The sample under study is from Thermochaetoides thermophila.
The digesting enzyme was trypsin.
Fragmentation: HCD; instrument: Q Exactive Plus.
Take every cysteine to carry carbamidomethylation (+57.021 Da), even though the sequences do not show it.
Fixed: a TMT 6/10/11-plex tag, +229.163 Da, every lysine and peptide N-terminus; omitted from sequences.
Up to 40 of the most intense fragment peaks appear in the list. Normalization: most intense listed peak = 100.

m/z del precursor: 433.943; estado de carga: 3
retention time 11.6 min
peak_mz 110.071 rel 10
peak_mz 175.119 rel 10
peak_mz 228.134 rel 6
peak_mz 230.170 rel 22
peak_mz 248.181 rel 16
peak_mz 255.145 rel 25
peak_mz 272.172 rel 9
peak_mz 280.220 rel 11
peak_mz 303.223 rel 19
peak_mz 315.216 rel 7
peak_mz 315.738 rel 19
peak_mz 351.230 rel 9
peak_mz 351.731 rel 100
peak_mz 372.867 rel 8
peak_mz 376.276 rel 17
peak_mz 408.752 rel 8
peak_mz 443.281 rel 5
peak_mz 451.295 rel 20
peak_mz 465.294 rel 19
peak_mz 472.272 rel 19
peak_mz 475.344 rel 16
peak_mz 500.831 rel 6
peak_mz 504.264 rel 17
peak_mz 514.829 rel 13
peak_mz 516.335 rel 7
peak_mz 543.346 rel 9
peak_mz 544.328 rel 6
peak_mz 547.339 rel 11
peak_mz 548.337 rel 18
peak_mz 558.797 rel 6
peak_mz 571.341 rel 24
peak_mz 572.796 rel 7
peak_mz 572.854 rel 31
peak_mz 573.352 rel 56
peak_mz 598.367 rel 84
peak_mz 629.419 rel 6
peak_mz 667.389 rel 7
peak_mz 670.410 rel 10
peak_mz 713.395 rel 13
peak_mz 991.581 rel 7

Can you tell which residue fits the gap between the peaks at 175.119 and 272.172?
A difference of 97.053 is observed; it matches proline (P), residue mass 97.053.

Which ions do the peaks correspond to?
y1 at 175.119, int. GGI at 228.134, whole tag at 230.170, y2-NH3 at 255.145, y2 at 272.172, b2^2 at 351.731, b4^2 at 408.752, b5^2 at 465.294, b6^2 at 514.829, y6 at 598.367, y7 at 713.395

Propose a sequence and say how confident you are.
KN[Deamidated]GGIVPR
Conf.: very strong, 99%
Next best: none close

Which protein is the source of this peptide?
Secreted protein (CTHT_0071970, G0SFS7, Chaetomium thermophilum), residues 328 to 335.

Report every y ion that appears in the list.
y1, y2, y6 and y7.